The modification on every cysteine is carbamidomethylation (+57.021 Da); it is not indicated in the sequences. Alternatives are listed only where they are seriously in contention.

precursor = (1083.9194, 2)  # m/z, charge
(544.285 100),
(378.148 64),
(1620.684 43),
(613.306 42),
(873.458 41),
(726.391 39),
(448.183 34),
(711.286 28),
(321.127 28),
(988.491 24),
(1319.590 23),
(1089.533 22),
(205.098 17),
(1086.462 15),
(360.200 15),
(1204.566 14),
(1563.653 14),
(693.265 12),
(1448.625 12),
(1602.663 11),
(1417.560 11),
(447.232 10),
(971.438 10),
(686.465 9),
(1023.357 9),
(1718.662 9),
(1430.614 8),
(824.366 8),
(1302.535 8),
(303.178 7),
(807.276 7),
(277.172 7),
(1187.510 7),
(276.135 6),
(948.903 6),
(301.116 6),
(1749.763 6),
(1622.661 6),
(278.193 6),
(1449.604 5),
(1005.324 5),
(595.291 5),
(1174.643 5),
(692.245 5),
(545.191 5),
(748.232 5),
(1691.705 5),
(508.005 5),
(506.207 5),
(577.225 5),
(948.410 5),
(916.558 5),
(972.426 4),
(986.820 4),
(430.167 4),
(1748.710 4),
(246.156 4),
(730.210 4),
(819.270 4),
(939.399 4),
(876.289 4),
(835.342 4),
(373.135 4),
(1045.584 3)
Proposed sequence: [+42.0106]-MFGAGDEDDTDFLS[+79.9663]PSGGAR (firm, 99%)
Modified residues: acetylation on the N-terminus and phosphorylation on S14
Elemental formula: C87H128N23O38PS
Calculated mass: 2165.8249 Da
Precursor mass error: -0.3 ppm
Matched intensity: 78%
Source protein: FK506-binding protein 15 (FKBP15, Q5T1M5)
Location: 1-20
Organism: Homo sapiens
Measured neutral mass: 2165.824 Da
Residues the ladder does not order: M1-F2, D6-E7, A19-R20
Annotation:
y6: 544.285
b3: 378.148
y16-H3PO4: 1620.684
y7-H3PO4: 613.306
y9-H3PO4: 873.458
y8-H3PO4: 726.391
y7: 711.286
b2: 321.127
y10-H3PO4: 988.491
y13-H3PO4: 1319.590
y11-H3PO4: 1089.533
internal-FG: 205.098
y10: 1086.462
y4: 360.200
y12-H3PO4: 1204.566
y15-H3PO4: 1563.653
y7-H2O: 693.265
y14-H3PO4: 1448.625
y13: 1417.560
y5: 447.232
y9: 971.438
y16: 1718.662
y8: 824.366
y12: 1302.535
y3: 303.178
y11: 1187.510
internal-FGA: 276.135
y19-H3PO4 2+ iso1: 948.903
internal-GAGD: 301.116
y17-H3PO4: 1691.705
b5: 506.207
y19-H3PO4 2+: 948.410
y2: 246.156
internal-AGDE: 373.135

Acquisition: The sample was prepared from Homo sapiens. Digestion of the proteins employed trypsin. Instrument: Q Exactive HF-X. Fragments with a clear isotope pattern were recalculated as singly charged ions.